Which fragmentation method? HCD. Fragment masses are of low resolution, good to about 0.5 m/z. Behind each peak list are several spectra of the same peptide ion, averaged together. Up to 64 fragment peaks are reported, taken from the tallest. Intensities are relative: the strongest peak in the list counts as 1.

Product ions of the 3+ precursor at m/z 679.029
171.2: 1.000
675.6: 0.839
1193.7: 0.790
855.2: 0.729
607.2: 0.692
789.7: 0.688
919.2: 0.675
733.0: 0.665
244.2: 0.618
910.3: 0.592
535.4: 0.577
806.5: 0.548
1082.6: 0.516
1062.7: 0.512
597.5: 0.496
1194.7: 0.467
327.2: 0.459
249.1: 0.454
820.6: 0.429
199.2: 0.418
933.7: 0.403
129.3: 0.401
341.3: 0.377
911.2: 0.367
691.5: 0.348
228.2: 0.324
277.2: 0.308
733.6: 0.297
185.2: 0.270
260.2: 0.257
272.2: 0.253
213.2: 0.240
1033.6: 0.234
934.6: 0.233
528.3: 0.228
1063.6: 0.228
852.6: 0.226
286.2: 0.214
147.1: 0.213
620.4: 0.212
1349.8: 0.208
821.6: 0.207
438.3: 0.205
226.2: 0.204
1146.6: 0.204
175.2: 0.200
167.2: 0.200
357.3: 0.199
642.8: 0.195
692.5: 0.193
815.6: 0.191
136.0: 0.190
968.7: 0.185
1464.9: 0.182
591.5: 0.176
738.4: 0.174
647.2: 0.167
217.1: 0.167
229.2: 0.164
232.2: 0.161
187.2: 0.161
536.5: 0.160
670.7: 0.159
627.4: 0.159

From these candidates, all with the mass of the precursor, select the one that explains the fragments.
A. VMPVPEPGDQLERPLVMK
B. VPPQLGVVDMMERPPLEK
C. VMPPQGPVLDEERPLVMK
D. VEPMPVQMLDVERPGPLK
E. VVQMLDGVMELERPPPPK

VVQMLDGVMELERPPPPK, labeled E. The matched b and y ions number 3 for A, 4 for B, 4 for C, 9 for D and 23 for E.

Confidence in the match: very high, 99%
Fragment ions:
a2 171.2
y12 2+ 675.6
y10 1193.7
y15 2+ 855.2
y14 2+ 789.7
y16 2+ 919.2
y13 2+ 733.0
y2 244.2
y5 535.4
y9 1062.7
y10 2+ 597.5
y10 iso1 1194.7
b3 327.2
y7 820.6
b2 199.2
y8 933.7
y3 341.3
y6 691.5
y8 iso1 934.6
y9 iso1 1063.6
b5 2+ 286.2
y1 147.1
y12 1349.8
y7 iso1 821.6
y4 438.3
y2-H2O 226.2
y6 iso1 692.5
y17 2+ 968.7
y13 1464.9
y11 2+ 647.2
y5 iso1 536.5